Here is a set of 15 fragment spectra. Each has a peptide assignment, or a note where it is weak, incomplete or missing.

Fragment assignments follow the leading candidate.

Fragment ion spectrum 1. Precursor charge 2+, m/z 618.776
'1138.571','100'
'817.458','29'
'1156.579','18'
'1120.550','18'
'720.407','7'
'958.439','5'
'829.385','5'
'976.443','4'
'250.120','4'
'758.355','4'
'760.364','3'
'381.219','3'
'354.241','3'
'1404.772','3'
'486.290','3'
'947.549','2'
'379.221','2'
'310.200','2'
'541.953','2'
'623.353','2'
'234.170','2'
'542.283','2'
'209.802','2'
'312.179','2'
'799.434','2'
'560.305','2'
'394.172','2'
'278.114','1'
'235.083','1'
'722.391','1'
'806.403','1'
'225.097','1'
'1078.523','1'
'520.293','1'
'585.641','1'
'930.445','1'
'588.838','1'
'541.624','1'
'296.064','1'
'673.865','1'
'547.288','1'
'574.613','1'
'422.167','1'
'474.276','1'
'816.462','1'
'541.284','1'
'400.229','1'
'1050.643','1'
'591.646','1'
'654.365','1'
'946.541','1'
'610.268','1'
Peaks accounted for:
| m/z | ion |
|---|---|
| 310.200 | b2 |
| 379.221 | b3-H3PO4 |
| 381.219 | y3 |
| 542.283 | b4-H3PO4 |
| 610.268 | p-NH3(2+) |
| 758.355 | b6-H3PO4 |
| 760.364 | y6 |
| 829.385 | b7-H3PO4 |
| 958.439 | b8-H3PO4 |
| 976.443 | y8-H3PO4 |
Suggested sequence: R[Label:13C(6)]FS[Phospho]YSEAER[Label:13C(6)]
Confidence: highly likely
Runners-up: n/a
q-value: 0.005 | Organism: Homo sapiens

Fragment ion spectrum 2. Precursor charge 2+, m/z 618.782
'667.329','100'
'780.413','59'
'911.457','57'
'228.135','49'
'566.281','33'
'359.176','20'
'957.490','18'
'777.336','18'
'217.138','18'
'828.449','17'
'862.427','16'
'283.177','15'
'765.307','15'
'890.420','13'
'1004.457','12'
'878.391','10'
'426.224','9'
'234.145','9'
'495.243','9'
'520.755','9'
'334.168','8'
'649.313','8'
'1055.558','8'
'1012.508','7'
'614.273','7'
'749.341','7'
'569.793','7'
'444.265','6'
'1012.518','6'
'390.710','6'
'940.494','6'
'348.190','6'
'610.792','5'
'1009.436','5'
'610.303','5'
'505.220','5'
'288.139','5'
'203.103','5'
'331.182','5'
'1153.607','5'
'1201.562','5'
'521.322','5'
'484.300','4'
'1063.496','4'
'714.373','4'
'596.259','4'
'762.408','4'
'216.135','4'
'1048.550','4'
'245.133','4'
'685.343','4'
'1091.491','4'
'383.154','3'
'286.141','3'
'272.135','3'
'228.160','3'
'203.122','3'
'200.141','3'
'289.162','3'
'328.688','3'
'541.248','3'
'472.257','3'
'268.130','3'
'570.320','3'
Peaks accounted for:
| m/z | ion |
|---|---|
| 200.141 | a3 |
| 217.138 | int MI-CO |
| 228.135 | b3 |
| 245.133 | int MI |
| 272.135 | y2-NH3 |
| 288.139 | int GVM |
| 289.162 | y2 |
| 331.182 | a4 |
| 334.168 | y6-H3PO4(2+) |
| 359.176 | b4 |
| 383.154 | y6(2+) |
| 390.710 | y7-H3PO4(2+) |
| 426.224 | y3 |
| 444.265 | a5 |
| 472.257 | b5 |
| 495.243 | y4-H3PO4 |
| 505.220 | y8(2+) |
| 566.281 | y5-H3PO4 |
| 569.793 | p-H3PO4(2+) |
| 667.329 | y6-H3PO4 |
| 765.307 | y6 |
| 780.413 | y7-H3PO4 |
| 878.391 | y7 |
| 911.457 | y8-H3PO4 |
| 1009.436 | y8 |
Suggested sequence: AGVMITAS[Phospho]HNR
Confidence: almost certain
Runners-up: n/a
Organism: Homo sapiens

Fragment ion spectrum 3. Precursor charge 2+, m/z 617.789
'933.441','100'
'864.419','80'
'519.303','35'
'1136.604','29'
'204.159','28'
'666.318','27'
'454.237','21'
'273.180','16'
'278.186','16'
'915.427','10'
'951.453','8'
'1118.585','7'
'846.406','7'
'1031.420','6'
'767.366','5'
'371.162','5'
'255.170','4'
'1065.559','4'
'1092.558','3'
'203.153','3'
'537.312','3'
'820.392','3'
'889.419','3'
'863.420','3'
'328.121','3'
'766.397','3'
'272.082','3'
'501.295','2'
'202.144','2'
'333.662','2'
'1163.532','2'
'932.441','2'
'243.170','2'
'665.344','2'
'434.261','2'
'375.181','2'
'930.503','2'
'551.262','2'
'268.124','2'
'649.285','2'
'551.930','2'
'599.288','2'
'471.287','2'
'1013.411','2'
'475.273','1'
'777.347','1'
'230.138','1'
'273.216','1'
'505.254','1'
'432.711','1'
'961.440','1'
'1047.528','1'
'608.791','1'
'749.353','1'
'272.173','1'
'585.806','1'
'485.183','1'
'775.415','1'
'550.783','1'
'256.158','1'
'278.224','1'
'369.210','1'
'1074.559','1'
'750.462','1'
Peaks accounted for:
| m/z | ion |
|---|---|
| 333.662 | b6(2+) |
| 371.162 | b3 |
| 375.181 | y7-H2O(2+) |
| 432.711 | y8(2+) |
| 454.237 | y4 |
| 471.287 | b5-H3PO4 |
| 608.791 | p-H2O(2+) |
| 666.318 | b6 |
| 749.353 | y7-H2O |
| 767.366 | y7 |
| 846.406 | y8-H2O |
| 864.419 | y8 |
| 933.441 | y9-H3PO4 |
| 1013.411 | y9-H2O |
| 1031.420 | y9 |
| 1065.559 | y10-H3PO4 |
| 1163.532 | y10 |
Suggested sequence: AK[Label:2H(4)]S[Phospho]PTPDGSER[Label:13C(6)]
Confidence: almost certain
Runners-up: n/a
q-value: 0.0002 | Organism: Homo sapiens

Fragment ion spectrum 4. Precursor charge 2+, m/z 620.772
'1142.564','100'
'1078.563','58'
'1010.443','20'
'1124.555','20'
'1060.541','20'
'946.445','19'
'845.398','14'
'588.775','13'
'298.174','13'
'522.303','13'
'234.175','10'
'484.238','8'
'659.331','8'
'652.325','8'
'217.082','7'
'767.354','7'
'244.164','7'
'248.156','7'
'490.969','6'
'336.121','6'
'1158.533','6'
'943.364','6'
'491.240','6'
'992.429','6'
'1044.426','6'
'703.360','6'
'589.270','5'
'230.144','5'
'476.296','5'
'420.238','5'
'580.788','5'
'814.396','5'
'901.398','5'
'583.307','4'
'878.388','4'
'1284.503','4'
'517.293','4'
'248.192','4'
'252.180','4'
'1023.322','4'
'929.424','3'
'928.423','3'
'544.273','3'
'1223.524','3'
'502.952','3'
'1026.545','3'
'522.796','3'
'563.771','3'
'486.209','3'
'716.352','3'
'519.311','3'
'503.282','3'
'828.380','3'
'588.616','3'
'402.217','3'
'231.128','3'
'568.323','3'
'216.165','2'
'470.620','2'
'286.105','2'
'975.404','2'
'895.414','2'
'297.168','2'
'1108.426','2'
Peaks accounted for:
| m/z | ion |
|---|---|
| 230.144 | b2-H2O |
| 231.128 | b2-NH3 |
| 234.175 | y2-CH4SO |
| 248.156 | b2 |
| 298.174 | y2 |
| 420.238 | y4-CH4SO |
| 484.238 | y4 |
| 491.240 | b4 |
| 519.311 | y5-CH4SO |
| 583.307 | y5 |
| 588.775 | p-CH4SO(2+) |
| 652.325 | y6-H3PO4 |
| 659.331 | b6-H3PO4 |
| 716.352 | b7-H3PO4 |
| 767.354 | y7-H3PO4 |
| 845.398 | b8-H3PO4 |
| 895.414 | y8-H3PO4 |
| 992.429 | b9-H3PO4 |
| 1010.443 | y9-H3PO4 |
| 1044.426 | y9-CH4SO |
| 1108.426 | y9 |
Suggested sequence: K[Label:2H(4)]DQDS[Phospho]VGEM[Oxidation]K[Label:2H(4)]
Confidence: almost certain
Runners-up: n/a
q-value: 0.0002 | Organism: Homo sapiens

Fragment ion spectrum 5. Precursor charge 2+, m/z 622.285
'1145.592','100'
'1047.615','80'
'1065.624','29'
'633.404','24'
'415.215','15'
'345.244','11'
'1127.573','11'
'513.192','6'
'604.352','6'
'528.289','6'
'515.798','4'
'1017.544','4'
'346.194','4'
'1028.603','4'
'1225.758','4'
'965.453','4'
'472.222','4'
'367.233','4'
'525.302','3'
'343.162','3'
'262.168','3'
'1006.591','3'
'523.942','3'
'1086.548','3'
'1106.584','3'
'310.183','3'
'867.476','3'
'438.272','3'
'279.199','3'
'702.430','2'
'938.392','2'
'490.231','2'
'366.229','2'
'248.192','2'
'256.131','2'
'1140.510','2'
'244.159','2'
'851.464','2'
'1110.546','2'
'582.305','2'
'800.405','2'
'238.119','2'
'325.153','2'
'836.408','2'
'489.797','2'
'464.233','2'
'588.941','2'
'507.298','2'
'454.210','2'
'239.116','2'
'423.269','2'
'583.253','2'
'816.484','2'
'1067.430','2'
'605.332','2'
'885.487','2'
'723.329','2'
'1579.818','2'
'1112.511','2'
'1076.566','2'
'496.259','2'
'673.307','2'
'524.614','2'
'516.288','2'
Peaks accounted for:
| m/z | ion |
|---|---|
| 310.183 | y2 |
| 346.194 | b3-H3PO4 |
| 423.269 | y3 |
| 489.797 | y8-H3PO4(2+) |
| 513.192 | b4-H3PO4 |
| 633.404 | y5 |
| 702.430 | y6-H3PO4 |
| 723.329 | b6-H3PO4 |
| 800.405 | y6 |
| 836.408 | b7-H3PO4 |
| 965.453 | b8-H3PO4 |
| 1076.566 | y8 |
Suggested sequence: S[Phospho]R[Label:13C(6)]NS[Phospho]PLLER[Label:13C(6)]
Confidence: highly likely
Runners-up: n/a
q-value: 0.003 | Organism: Homo sapiens

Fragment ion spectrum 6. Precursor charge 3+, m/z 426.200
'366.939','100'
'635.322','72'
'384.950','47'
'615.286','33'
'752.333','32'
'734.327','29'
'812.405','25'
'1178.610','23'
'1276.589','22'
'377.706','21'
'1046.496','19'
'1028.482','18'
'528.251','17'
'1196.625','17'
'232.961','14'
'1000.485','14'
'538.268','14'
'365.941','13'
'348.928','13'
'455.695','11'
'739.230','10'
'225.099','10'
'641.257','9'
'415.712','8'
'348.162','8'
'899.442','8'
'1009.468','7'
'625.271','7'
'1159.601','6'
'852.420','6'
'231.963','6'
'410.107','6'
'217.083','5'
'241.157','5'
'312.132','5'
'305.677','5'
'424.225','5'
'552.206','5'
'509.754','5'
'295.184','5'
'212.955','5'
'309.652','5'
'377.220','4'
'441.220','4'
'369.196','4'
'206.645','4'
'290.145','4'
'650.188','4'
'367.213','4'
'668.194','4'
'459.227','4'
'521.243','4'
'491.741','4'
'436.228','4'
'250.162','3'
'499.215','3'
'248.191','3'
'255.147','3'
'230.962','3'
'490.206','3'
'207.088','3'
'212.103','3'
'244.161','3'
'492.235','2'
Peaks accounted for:
| m/z | ion |
|---|---|
| 206.645 | b3(2+) |
| 241.157 | b4-H3PO4(2+) |
| 250.162 | b2 |
| 290.145 | b4(2+) |
| 305.677 | b5-H3PO4(2+) |
| 367.213 | y3 |
| 455.695 | b7(2+) |
| 490.206 | b8-H2O(2+) |
| 499.215 | b8(2+) |
| 812.405 | b7-H3PO4 |
| 899.442 | b8-H3PO4 |
| 1028.482 | b9-H3PO4 |
| 1276.589 | p |
Suggested sequence: R[Label:13C(6)]SR[Label:13C(6)]S[Phospho]ESDSEK[Label:2H(4)]
Confidence: highly likely
Runners-up: n/a
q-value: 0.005 | Organism: Homo sapiens

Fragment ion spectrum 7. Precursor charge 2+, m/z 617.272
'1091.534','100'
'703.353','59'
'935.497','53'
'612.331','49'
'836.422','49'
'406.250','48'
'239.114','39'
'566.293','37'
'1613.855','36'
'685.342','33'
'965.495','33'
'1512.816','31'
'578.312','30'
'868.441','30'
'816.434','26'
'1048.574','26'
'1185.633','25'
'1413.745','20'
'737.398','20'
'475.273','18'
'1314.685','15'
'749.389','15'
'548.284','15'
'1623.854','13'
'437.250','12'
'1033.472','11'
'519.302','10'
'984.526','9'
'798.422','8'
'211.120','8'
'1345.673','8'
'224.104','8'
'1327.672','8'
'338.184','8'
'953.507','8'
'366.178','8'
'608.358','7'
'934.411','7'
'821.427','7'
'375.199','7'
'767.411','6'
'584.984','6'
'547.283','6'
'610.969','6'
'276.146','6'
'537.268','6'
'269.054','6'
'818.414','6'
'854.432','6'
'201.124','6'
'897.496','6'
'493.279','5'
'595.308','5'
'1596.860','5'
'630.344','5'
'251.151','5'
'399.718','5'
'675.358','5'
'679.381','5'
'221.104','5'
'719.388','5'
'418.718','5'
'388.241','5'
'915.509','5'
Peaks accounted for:
| m/z | ion |
|---|---|
| 269.054 | b2 |
| 608.358 | y5 |
| 719.388 | y6-H2O |
| 737.398 | y6 |
| 868.441 | y7 |
| 965.495 | y8 |
Suggested sequence: TS[Phospho]PMEEQSLK[Label:2H(4)]
Confidence: about even
Runners-up: T[Phospho]SPMEEQSLK[Label:2H(4)] [less likely]
Same sequence; the site is what is uncertain.

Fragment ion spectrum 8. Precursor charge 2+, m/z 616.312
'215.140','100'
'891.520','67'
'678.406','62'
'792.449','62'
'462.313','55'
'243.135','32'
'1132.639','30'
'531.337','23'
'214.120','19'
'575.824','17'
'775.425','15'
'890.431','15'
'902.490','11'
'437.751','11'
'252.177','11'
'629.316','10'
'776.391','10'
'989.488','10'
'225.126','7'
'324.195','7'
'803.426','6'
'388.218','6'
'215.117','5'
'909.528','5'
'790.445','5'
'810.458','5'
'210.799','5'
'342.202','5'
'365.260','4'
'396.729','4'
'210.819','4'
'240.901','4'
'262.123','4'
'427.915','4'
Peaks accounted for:
| m/z | ion |
|---|---|
| 214.120 | int VN |
| 215.140 | a2 |
| 225.126 | b2-H2O |
| 243.135 | b2 |
| 252.177 | y2 |
| 324.195 | b3-H2O |
| 342.202 | b3 |
| 365.260 | y3 |
| 396.729 | y7-H3PO4(2+) |
| 462.313 | y4 |
| 531.337 | y5-H3PO4 |
| 629.316 | y5 |
| 678.406 | y6-H3PO4 |
| 776.391 | y6 |
| 792.449 | y7-H3PO4 |
| 890.431 | y7 |
| 891.520 | y8-H3PO4 |
| 989.488 | y8 |
Suggested sequence: EIVNFS[Phospho]PIAR[Label:13C(6)]
Confidence: almost certain
Runners-up: n/a
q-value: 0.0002 | Organism: Homo sapiens

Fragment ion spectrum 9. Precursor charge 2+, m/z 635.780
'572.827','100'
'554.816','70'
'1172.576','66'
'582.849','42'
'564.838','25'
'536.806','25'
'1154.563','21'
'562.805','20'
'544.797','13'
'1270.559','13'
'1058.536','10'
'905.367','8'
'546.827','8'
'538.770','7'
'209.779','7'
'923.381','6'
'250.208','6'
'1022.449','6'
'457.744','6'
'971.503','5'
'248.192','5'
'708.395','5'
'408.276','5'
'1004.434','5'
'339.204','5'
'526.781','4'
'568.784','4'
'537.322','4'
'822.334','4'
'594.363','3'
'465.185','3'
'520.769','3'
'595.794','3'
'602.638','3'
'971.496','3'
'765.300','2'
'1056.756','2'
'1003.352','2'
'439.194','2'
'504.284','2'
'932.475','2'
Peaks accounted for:
| m/z | ion |
|---|---|
| 250.208 | y2 |
| 408.276 | y4 |
| 457.744 | y8-H3PO4(2+) |
| 465.185 | b6-H3PO4 |
| 594.363 | y5 |
| 708.395 | y6 |
| 765.300 | b8-H3PO4 |
| 822.334 | b9-H3PO4 |
| 923.381 | b10-H3PO4 |
| 971.496 | y9-H3PO4 |
| 1003.352 | b10-H2O |
| 1022.449 | b11-H3PO4 |
| 1058.536 | y10-H3PO4 |
| 1270.559 | p |
Suggested sequence: GGSGS[Phospho]HNWGTVK[Label:2H(4)]
Confidence: highly likely
Runners-up: GGS[Phospho]GSHNWGTVK[Label:2H(4)] [less likely]
Same sequence; the site is what is uncertain.
Organism: Homo sapiens

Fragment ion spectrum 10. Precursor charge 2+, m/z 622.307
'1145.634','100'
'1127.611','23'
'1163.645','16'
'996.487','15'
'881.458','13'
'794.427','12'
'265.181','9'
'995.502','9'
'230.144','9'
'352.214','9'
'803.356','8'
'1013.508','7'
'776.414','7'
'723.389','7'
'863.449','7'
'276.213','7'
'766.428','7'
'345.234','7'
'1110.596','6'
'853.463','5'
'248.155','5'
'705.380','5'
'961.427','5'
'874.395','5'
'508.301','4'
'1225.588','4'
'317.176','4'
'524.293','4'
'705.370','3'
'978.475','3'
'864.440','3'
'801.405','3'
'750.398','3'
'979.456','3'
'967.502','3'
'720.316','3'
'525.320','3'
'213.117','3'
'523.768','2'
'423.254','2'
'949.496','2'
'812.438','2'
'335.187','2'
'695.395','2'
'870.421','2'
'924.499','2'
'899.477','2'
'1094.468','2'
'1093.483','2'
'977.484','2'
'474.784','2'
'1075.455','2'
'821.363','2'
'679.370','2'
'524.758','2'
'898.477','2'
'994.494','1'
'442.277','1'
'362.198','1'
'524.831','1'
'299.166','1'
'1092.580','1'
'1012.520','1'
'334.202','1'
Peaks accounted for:
| m/z | ion |
|---|---|
| 248.155 | y2-NH3 |
| 265.181 | y2 |
| 276.213 | b2 |
| 334.202 | y3-H2O |
| 335.187 | y3-NH3 |
| 345.234 | b3-H3PO4 |
| 352.214 | y3 |
| 362.198 | b6-H3PO4(2+) |
| 423.254 | y4 |
| 508.301 | b4-H3PO4 |
| 524.293 | y5 |
| 720.316 | b5 |
| 723.389 | b6-H3PO4 |
| 794.427 | b7-H3PO4 |
| 801.405 | y7 |
| 803.356 | b6-H2O |
| 821.363 | b6 |
| 870.421 | y8-H3PO4 |
| 874.395 | b7-H2O |
| 881.458 | b8-H3PO4 |
| 961.427 | b8-H2O |
| 995.502 | b9-H3PO4 |
| 1075.455 | b9-H2O |
| 1093.483 | b9 |
Suggested sequence: R[Label:13C(6)]LS[Phospho]YNTASNK[Label:2H(4)]
Confidence: almost certain
Runners-up: n/a
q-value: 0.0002 | Organism: Homo sapiens

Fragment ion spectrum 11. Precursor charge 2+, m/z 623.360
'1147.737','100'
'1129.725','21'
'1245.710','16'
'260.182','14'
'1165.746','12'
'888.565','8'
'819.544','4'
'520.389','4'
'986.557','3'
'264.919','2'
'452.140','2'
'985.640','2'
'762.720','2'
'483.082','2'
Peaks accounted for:
| m/z | ion |
|---|---|
| 260.182 | b2 |
| 520.389 | y4 |
| 819.544 | y7 |
| 888.565 | y8-H3PO4 |
| 986.557 | y8 |
| 1245.710 | p |
Suggested sequence: R[Label:13C(6)]PS[Phospho]LGELLLR[Label:13C(6)]
Confidence: more likely than not
Runners-up: n/a

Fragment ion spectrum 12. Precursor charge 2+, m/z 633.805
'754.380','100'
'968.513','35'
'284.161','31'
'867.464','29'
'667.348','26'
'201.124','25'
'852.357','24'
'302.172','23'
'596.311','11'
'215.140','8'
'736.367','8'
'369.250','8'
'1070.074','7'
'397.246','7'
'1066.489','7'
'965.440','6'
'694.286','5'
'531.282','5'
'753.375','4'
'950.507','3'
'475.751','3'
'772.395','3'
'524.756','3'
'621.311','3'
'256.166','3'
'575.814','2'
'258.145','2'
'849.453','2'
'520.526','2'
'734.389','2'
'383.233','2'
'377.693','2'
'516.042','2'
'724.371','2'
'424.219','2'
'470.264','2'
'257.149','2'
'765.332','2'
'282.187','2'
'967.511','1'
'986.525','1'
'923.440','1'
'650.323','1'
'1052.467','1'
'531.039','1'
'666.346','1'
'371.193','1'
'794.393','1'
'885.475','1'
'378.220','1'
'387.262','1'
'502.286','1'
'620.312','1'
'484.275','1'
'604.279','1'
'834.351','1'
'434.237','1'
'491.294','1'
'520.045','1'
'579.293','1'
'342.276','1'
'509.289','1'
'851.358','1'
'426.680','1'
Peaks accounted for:
| m/z | ion |
|---|---|
| 201.124 | b2 |
| 215.140 | int LT |
| 282.187 | y2 |
| 284.161 | b3-H2O |
| 302.172 | b3 |
| 377.693 | y8-H3PO4(2+) |
| 383.233 | y3 |
| 397.246 | b4-H2O |
| 426.680 | y8(2+) |
| 434.237 | y9-H3PO4(2+) |
| 470.264 | y4 |
| 484.275 | b5-H2O |
| 502.286 | b5 |
| 596.311 | y6-H3PO4 |
| 667.348 | y7-H3PO4 |
| 694.286 | y6 |
| 754.380 | y8-H3PO4 |
| 765.332 | y7 |
| 834.351 | y8-H2O |
| 852.357 | y8 |
| 867.464 | y9-H3PO4 |
| 965.440 | y9 |
| 968.513 | y10-H3PO4 |
| 1066.489 | y10 |
Suggested sequence: SLTISAS[Phospho]GSTTR[Label:13C(6)]
Confidence: highly likely
Runners-up: SLTISASGS[Phospho]TTR[Label:13C(6)] [less likely]
Same sequence; the site is what is uncertain.
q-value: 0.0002 | Organism: Homo sapiens

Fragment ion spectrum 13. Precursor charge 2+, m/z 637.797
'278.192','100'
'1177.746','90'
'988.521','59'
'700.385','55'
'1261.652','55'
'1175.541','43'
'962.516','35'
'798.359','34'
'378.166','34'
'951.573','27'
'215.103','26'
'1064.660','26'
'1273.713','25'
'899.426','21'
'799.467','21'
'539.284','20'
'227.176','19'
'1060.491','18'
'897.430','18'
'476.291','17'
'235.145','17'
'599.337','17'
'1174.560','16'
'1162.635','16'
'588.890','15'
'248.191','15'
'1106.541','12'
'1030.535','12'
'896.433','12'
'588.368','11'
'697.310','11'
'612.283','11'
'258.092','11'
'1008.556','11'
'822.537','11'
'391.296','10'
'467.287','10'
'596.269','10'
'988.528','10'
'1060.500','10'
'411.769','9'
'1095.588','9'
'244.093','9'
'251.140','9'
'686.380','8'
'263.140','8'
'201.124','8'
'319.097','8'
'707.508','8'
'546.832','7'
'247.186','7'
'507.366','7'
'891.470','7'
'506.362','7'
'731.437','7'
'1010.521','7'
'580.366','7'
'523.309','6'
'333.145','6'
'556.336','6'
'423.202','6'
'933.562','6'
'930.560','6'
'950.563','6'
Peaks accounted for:
| m/z | ion |
|---|---|
| 215.103 | b2 |
| 278.192 | y2 |
| 378.166 | b3 |
| 596.269 | y4 |
| 599.337 | y5-H3PO4 |
| 697.310 | y5 |
| 700.385 | y6-H3PO4 |
| 798.359 | y6 |
| 897.430 | y7 |
| 899.426 | b8-H3PO4 |
| 962.516 | y8-H3PO4 |
| 1060.491 | y8 |
Suggested sequence: DVYVTTHT[Phospho]PR[Label:13C(6)]
Confidence: almost certain
Runners-up: n/a
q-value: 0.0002 | Organism: Homo sapiens

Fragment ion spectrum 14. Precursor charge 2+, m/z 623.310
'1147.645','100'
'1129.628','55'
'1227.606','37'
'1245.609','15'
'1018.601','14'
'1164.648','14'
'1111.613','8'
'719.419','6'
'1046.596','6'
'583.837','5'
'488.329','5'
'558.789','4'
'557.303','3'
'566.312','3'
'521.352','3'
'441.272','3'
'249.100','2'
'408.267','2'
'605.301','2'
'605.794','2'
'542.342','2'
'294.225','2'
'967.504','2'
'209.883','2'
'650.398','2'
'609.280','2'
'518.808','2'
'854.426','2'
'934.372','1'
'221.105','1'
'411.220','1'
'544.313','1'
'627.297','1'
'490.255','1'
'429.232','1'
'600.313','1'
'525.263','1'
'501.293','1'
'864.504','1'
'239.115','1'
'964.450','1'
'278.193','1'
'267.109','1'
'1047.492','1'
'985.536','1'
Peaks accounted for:
| m/z | ion |
|---|---|
| 239.115 | a2 |
| 249.100 | b2-H2O |
| 267.109 | b2 |
| 294.225 | y2 |
| 408.267 | y3 |
| 411.220 | b3-H2O |
| 429.232 | b3 |
| 441.272 | y7-H3PO4(2+) |
| 490.255 | y7(2+) |
| 521.352 | y4 |
| 558.789 | y8(2+) |
| 627.297 | b5-H3PO4 |
| 650.398 | y5 |
| 719.419 | y6-H3PO4 |
| 854.426 | b7-H3PO4 |
| 967.504 | b8-H3PO4 |
| 1018.601 | y8-H3PO4 |
Suggested sequence: EHR[Label:13C(6)]S[Phospho]ELNLR[Label:13C(6)]
Confidence: almost certain
Runners-up: n/a
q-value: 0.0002 | Organism: Homo sapiens

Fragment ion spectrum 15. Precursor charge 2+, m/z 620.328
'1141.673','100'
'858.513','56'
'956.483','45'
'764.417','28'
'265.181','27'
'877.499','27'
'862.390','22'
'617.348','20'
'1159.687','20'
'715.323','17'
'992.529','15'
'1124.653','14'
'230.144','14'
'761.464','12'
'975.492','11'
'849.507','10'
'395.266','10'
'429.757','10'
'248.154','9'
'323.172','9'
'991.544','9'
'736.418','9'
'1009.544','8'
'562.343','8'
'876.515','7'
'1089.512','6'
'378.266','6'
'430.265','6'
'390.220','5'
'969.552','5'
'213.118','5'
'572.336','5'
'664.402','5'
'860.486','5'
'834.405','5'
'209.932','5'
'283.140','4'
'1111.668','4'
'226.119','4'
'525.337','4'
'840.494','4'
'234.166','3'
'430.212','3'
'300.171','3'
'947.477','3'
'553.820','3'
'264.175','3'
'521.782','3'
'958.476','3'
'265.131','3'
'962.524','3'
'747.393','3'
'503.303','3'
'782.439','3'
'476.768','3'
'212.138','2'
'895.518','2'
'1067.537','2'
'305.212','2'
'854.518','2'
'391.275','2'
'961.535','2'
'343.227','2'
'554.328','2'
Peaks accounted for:
| m/z | ion |
|---|---|
| 234.166 | b2 |
| 248.154 | y2-NH3 |
| 265.181 | y2 |
| 378.266 | y3 |
| 390.220 | b4-H3PO4 |
| 503.303 | b5-H3PO4 |
| 525.337 | y4 |
| 617.348 | b6-H3PO4 |
| 715.323 | b6 |
| 764.417 | b7-H3PO4 |
| 862.390 | b7 |
| 877.499 | b8-H3PO4 |
| 947.477 | a8 |
| 975.492 | b8 |
| 991.544 | b9-H3PO4 |
| 1089.512 | b9 |
Suggested sequence: R[Label:13C(6)]ASS[Phospho]LNFLNK[Label:2H(4)]
Confidence: more likely than not
Runners-up: R[Label:13C(6)]AS[Phospho]SLNFLNK[Label:2H(4)] [less likely]
Same sequence; the site is what is uncertain.
Organism: Homo sapiens

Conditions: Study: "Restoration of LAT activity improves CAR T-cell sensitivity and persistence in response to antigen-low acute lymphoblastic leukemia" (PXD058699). The sample derives from Homo sapiens. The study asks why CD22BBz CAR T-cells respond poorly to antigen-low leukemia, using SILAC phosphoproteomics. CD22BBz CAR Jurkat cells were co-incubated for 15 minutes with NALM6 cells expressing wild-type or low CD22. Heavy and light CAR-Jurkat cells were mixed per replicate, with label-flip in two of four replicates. Cleavage enzyme: trypsin. Acquisition instrument: Q Exactive HF-X. Fragment peaks have been charge-reduced to 1+ wherever their charge could be determined.